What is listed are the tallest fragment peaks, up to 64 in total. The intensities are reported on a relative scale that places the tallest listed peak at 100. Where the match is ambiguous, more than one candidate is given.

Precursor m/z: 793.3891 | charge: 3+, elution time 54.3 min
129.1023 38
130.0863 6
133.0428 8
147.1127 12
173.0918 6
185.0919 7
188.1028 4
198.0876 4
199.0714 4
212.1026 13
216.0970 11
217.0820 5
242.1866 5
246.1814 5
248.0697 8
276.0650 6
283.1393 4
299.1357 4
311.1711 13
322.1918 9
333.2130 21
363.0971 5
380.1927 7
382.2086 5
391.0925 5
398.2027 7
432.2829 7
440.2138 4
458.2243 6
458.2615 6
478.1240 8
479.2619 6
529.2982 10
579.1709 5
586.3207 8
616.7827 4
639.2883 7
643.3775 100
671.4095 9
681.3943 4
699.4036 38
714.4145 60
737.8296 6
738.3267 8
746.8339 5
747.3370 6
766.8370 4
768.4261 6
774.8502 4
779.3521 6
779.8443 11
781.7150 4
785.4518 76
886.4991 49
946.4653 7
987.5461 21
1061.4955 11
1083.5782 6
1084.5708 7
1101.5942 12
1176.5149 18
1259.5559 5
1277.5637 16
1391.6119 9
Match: KLSEAGLSC(cam)DDTNTTAAPNVSVK - 0.99
Formula: C97H164N28O39S | Matched intensity: 91% | Bond coverage: 18 of 22 | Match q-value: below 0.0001 | Organism: Trichoplusia ni | Observed mass: 2377.145 Da | Stretches of unproven order: K1-L2, S3-E4, S8-C9, P18-N19
Assignments: {"y1-H2O+": 129.10, "y1-NH3+": 130.09, "Imm-C(cam)": 133.04, "y1+": 147.11, "internal-TA": 173.09, "internal-TN-CO": 188.10, "internal-TN-H2O": 198.09, "internal-SE-H2O": 199.07, "internal-PN": 212.10, "internal-TN": 216.10, "internal-SE": 217.08, "b2+": 242.19, "y2+": 246.18, "internal-SC(cam)": 248.07, "internal-C(cam)D": 276.07, "internal-APN": 283.14, "internal-PNV": 311.17, "y6++": 322.19, "y3+": 333.21, "internal-SC(cam)D": 363.10, "internal-APNV": 382.21, "internal-C(cam)DD": 391.09, "internal-PNVS": 398.20, "y4+": 432.28, "b4+": 458.26, "internal-SC(cam)DD": 478.12, "b5+": 529.30, "b6+": 586.32, "b12++": 639.29, "y6+": 643.38, "a7+": 671.41, "b7-H2O+": 681.39, "b7+": 699.40, "y7+": 714.41, "b14-H2O++": 737.83, "b14-NH3++": 738.33, "b14++": 746.83, "b14++ isotope": 747.34, "b8-H2O+": 768.43, "y8+": 785.45, "y9+": 886.50, "b9+": 946.47, "y10+": 987.55, "b10+": 1061.50, "y11-H2O+": 1083.58, "y11-NH3+": 1084.57, "y11+": 1101.59, "b11+": 1176.51, "b12-H2O+": 1259.56, "b12+": 1277.56, "b13+": 1391.61}

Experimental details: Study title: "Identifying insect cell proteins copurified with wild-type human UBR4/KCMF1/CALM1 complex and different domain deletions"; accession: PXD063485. Source organism: Trichoplusia ni. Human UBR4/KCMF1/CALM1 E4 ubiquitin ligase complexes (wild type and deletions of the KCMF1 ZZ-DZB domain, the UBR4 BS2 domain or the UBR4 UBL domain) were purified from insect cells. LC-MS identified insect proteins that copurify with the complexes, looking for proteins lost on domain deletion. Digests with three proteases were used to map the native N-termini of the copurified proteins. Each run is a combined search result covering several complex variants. Conditions of this sample: strain: High Five cells; material: purified recombinant human UBR4/KCMF1/CALM1 complex with copurified insect proteins; extract: HisTrap affinity and size-exclusion purification. Digested with trypsin. The measurements used Orbitrap Exploris 480 as the mass spectrometer and HCD for fragmentation.